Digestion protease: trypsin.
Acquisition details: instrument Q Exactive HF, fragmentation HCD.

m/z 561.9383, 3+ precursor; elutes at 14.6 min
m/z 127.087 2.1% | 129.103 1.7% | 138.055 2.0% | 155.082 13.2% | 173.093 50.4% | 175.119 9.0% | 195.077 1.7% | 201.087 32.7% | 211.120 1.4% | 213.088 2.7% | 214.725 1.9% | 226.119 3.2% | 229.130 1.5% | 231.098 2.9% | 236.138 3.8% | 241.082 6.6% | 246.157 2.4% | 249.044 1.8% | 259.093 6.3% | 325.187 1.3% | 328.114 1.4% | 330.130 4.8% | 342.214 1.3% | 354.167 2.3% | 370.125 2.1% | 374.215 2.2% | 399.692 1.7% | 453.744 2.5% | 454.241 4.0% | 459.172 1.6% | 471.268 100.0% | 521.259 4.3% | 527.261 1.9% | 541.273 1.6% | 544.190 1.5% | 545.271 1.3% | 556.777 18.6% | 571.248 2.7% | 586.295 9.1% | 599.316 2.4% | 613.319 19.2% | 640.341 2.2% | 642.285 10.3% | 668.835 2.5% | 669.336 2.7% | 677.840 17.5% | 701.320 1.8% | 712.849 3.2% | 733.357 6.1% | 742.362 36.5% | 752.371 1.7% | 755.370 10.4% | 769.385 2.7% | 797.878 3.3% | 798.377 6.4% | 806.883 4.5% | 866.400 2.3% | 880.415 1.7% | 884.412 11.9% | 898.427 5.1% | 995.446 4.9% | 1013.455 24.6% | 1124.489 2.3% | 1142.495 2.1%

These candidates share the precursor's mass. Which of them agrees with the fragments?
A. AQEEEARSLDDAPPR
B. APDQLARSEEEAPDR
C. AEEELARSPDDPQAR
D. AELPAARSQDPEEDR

C, sequence AEEELARSPDDPQAR.

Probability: 99%
Labelled peaks:
| m/z | ion |
|---|---|
| 175.119 | y(1) +R |
| 246.157 | y(2) +A |
| 374.215 | y(3) +Q |
| 471.268 | y(4) +P |
| 236.138 | y(4)²⁺ |
| 586.295 | y(5) +D |
| 701.320 | y(6) +D |
| 798.377 | y(7) +P |
| 399.692 | y(7)²⁺ |
| 521.259 | y(9)²⁺ +RS |
| 556.777 | y(10)²⁺ +A |
| 613.319 | y(11)²⁺ +L |
| 677.840 | y(12)²⁺ +E |
| 742.362 | y(13)²⁺ +E |
| 806.883 | y(14)²⁺ +E |
| 201.087 | b(2) +AE |
| 330.130 | b(3) +E |
| 459.172 | b(4) +E |
| 229.130 | y(2)-NH3 |
| 454.241 | y(4)-NH3 |
| 668.835 | y(12)-H2O²⁺ |
| 733.357 | y(13)-H2O²⁺ |
| 797.878 | y(14)-H2O²⁺ |
| 173.093 | a(2) |
| 213.088 | internal PD |
| 226.119 | internal PQ |
| 231.098 | internal EE-CO |
| 241.082 | internal EE-H2O |
| 259.093 | internal EE |
| 328.114 | internal PDD |
| 669.336 | y(12)-H2O²⁺+i |